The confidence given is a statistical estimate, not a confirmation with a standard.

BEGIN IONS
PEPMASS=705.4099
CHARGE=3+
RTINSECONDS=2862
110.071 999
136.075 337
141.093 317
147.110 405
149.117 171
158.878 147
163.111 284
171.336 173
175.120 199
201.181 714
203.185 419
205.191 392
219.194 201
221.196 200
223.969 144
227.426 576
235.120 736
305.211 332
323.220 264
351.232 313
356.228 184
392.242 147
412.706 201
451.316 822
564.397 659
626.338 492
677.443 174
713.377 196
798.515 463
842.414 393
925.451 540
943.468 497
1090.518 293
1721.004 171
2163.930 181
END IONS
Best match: [iTRAQ8plex]-SAYSETFLLPHLK[iTRAQ8plex] [0.99]
Mods: an iTRAQ 8-plex tag on the N-terminus and an iTRAQ 8-plex tag on K13
Formula: C85[13C]14H156N22[15N]2O26
Monoisotopic mass: 2113.2033 Da
Intensity explained: 51%
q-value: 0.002
Observed mass: 2113.208 Da
Matched peaks: {"110.071": "immonium H", "451.316": "y1", "564.397": "y2", "925.451": "b6-H2O", "943.468": "b6", "626.338": "b3", "798.515": "y4", "842.414": "b5", "136.075": "immonium Y", "305.211": "whole tag", "351.232": "y3^2", "1090.518": "b7", "713.377": "b4", "392.242": "b1"}

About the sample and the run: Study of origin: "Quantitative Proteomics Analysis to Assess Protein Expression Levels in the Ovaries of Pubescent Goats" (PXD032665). The specimen is from Capra hircus. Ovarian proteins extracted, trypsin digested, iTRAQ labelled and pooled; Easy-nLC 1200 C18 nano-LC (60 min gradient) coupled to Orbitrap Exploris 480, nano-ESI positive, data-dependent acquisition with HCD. Sample details: strain: Anhui white goat; material: ovary; itraq mix: prepubertal and pubertal ovaries. The digest was prepared with trypsin.